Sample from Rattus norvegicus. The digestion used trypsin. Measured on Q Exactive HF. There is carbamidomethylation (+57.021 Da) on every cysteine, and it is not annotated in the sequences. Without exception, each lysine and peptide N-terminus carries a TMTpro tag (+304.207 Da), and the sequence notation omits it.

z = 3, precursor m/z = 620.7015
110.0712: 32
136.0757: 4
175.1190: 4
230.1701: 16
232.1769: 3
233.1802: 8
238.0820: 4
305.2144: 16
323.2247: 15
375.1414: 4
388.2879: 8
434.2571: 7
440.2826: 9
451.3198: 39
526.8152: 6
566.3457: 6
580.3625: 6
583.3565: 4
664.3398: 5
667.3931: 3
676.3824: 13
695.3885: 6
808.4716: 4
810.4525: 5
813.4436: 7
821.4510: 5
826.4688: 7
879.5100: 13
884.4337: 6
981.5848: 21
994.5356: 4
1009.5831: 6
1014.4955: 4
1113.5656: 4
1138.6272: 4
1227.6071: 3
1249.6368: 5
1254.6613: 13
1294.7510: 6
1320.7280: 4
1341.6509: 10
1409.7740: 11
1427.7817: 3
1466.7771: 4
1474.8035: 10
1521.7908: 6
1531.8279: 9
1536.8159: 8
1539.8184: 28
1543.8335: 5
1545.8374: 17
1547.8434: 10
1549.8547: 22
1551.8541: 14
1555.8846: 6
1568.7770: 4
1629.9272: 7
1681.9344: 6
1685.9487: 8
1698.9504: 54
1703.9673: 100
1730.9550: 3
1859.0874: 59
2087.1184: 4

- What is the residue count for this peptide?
  Residue count: 8.

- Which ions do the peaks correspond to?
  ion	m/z
y1+ +K	451.32
y2+ +D	566.35
y3+ +E	695.39
y4+ +L	808.47
y5+ +A	879.51
y6+ +D	994.54
b1+ +E	434.26
b3+ +KD	981.58
b4++ +A	526.82
b5++ +L	583.36
b6+ +E	1294.75
b7+ +D	1409.77
intact tag	305.21

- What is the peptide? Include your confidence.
  EKDALEDK (confidence 99%)

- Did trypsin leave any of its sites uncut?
  1 in total, after K2.

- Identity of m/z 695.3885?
  m/z 695.3885, ion y3+, the last 3 residues (EDK), charge 1+.